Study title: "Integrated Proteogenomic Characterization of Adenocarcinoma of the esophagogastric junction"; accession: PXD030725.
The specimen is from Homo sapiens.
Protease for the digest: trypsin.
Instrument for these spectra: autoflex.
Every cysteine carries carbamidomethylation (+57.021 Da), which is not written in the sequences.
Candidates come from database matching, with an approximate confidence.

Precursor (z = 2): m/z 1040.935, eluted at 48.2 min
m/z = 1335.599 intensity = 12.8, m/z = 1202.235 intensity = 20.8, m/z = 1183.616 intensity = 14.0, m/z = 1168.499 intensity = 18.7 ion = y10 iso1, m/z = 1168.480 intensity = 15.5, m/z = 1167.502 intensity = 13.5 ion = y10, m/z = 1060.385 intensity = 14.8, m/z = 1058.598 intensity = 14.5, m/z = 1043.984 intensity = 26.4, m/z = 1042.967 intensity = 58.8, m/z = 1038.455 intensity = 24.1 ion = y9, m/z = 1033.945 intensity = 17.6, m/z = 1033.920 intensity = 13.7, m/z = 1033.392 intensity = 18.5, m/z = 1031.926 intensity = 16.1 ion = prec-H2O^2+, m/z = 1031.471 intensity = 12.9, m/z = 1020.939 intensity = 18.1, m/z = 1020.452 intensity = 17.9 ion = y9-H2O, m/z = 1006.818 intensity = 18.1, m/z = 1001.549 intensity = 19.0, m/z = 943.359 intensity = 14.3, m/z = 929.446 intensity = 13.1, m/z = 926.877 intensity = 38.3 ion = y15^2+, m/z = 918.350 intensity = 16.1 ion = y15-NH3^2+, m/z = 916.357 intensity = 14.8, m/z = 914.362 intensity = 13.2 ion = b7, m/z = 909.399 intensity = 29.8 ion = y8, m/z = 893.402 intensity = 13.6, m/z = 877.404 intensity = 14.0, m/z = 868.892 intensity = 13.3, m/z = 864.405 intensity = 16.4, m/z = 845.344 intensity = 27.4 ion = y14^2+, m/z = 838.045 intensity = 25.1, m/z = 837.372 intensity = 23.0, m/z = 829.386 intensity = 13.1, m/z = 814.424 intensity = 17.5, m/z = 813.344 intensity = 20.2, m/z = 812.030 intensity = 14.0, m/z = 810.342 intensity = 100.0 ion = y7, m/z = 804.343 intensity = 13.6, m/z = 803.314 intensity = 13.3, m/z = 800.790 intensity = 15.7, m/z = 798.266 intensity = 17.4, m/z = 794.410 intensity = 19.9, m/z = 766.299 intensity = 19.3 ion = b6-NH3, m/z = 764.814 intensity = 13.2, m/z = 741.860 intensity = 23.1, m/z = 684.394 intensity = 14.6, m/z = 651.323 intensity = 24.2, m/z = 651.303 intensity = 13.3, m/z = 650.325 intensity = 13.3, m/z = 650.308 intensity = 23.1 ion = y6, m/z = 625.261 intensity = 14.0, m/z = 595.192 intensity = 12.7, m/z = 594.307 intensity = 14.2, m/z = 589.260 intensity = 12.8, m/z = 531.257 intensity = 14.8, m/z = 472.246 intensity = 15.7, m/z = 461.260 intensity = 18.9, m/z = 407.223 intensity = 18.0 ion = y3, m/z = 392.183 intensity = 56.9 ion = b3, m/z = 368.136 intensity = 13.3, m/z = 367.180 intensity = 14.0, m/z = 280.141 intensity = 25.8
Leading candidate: DIYYNNMEEVCGGEKPY, 0.99
Chemical formula: C90H129N21O32S2; Monoisotopic mass: 2079.8554 Da; Backbone bonds with an ion: 8 of 16; Protein's organism: Homo sapiens; Precursor neutral mass: 2079.855 Da